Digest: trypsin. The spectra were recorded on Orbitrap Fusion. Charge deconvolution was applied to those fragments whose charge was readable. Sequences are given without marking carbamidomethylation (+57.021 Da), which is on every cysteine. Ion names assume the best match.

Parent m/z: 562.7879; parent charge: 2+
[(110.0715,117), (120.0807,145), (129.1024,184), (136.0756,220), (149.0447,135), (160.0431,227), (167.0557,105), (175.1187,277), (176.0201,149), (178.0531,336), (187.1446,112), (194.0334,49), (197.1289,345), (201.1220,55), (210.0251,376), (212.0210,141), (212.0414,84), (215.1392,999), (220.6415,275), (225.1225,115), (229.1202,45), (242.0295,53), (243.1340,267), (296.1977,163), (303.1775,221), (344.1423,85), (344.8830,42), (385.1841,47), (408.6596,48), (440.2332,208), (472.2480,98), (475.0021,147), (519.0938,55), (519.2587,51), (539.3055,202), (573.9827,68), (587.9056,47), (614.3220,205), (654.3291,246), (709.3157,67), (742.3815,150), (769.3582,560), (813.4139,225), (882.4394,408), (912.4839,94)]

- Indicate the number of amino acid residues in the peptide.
  9 residues.

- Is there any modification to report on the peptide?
  No, nothing to report.

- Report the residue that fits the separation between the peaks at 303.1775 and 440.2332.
  Measured gap 137.0557 versus residue mass 137.0589: a match to histidine (H).

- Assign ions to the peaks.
  110.0715 imm(H), 175.1187 y1, 201.1220 int LD-CO, 215.1392 a2, 225.1225 b2-H2O, 229.1202 int LD, 243.1340 b2, 303.1775 y2, 344.1423 int LDD, 385.1841 y6^2, 440.2332 y3, 539.3055 y4, 654.3291 y5, 769.3582 y6, 882.4394 y7

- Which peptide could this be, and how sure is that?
  ELLDDVHQR 99%

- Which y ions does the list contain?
  y1, y2, y3, y4, y5, y6 and y7.